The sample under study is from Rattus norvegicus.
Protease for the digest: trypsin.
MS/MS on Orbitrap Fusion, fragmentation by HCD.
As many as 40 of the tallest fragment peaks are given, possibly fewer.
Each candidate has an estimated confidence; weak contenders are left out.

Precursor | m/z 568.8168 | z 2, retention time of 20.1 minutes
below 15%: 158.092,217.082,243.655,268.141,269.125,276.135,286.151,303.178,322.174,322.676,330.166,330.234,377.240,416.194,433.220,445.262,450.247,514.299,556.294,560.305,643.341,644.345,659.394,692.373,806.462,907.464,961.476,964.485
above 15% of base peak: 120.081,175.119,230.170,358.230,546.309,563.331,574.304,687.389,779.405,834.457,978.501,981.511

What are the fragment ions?
175.119 y1; 303.178 y2; 450.247 y3; 563.331 y4; 692.373 y5; 779.405 y6; 358.230 b1; 445.262 b2; 574.304 b3; 687.389 b4; 834.457 b5; 158.092 y1-NH3; 286.151 y2-NH3; 433.220 y3-NH3; 556.294 b3-H2O; 330.234 a1; 546.309 a3; 659.394 a4; 806.462 a5; 560.305 p-NH3(2+); 217.082 internal-SE; 276.135 internal-FQ; 330.166 internal-SEI; 120.081 imm(F); 230.170 intact tag

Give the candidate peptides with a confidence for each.
(tmt)-QSEIFQR
Assignment confidence: 0.99

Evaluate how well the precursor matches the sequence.
Calculated m/z 568.8167 implies an error of +0.2 ppm.

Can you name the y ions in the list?
y1, y2, y3, y4, y5 and y6.

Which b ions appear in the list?
b1, b2, b3, b4 and b5.

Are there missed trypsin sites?
Missed sites: 0.